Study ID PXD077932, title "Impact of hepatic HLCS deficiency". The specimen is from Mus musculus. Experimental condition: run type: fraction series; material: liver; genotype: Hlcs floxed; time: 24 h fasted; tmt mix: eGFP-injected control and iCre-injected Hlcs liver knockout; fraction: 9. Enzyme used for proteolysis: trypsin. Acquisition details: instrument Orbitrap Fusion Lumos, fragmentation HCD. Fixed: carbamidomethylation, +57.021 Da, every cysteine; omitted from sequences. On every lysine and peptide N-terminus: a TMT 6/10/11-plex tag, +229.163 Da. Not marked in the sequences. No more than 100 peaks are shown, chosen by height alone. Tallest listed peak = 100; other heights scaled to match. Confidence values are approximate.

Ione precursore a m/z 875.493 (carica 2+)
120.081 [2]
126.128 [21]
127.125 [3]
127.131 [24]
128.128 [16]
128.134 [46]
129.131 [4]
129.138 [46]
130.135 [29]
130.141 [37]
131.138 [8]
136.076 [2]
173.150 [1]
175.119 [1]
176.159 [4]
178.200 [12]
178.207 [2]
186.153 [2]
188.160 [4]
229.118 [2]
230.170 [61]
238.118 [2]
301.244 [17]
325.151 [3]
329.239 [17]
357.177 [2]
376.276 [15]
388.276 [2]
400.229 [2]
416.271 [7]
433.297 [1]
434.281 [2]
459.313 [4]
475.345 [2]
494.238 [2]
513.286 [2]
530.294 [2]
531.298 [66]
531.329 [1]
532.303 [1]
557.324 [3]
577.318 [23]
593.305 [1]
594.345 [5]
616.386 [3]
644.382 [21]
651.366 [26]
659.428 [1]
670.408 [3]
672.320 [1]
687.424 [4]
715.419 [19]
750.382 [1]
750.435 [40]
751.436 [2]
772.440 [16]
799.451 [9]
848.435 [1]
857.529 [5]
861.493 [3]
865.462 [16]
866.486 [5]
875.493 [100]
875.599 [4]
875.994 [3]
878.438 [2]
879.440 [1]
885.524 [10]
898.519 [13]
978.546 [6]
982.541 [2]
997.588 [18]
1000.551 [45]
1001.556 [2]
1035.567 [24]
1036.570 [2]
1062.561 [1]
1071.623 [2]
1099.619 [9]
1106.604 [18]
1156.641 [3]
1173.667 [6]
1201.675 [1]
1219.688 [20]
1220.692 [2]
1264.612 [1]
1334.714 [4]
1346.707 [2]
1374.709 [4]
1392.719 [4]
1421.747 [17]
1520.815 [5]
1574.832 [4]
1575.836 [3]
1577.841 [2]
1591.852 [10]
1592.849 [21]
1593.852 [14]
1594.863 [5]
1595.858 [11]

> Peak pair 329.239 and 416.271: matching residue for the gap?
The gap amounts to 87.032; the matching residue is serine (S) at residue mass 87.032.

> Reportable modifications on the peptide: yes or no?
Yes, it carries dioxidation on W11.

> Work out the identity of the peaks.
126.128 is reporter; 127.125 is reporter; 127.131 is reporter; 128.128 is reporter; 128.134 is reporter; 129.131 is reporter; 129.138 is reporter; 130.135 is reporter; 130.141 is reporter; 131.138 is reporter; 229.118 is int DL; 230.170 is whole tag; 301.244 is a1; 329.239 is b1; 357.177 is int DLAG; 376.276 is y1; 388.276 is a2; 416.271 is b2; 513.286 is b3-18; 531.298 is b3; 532.303 is b3 13C; 577.318 is y2-17; 594.345 is y2; 616.386 is a4; 644.382 is b4; 651.366 is y3; 687.424 is a5; 715.419 is b5; 750.435 is y4; 751.436 is y4 13C; 772.440 is b6; 848.435 is y5-17; 857.529 is a7; 865.462 is y5; 866.486 is prec-18^2; 875.493 is prec^2; 875.994 is prec^2 13C; 885.524 is b7; 978.546 is y6; 982.541 is b8-18; 1000.551 is b8; 1001.556 is b8 13C; 1035.567 is y7; 1036.570 is y7 13C; 1071.623 is a9; 1099.619 is b9; 1106.604 is y8; 1156.641 is b10; 1201.675 is y9-18; 1219.688 is y9; 1220.692 is y9 13C; 1334.714 is y10; 1346.707 is a11; 1374.709 is b11; 1421.747 is y11

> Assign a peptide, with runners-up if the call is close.
VSDLAGLDVGW[Dioxidation]K (prob. 90%)

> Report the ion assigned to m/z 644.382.
The ion b4 gives the peak at m/z 644.382; it corresponds to the first 4 residues (VSDL), charge 1+.

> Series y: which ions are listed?
y1, y2, y3, y4, y5, y6, y7, y8, y9, y10 and y11.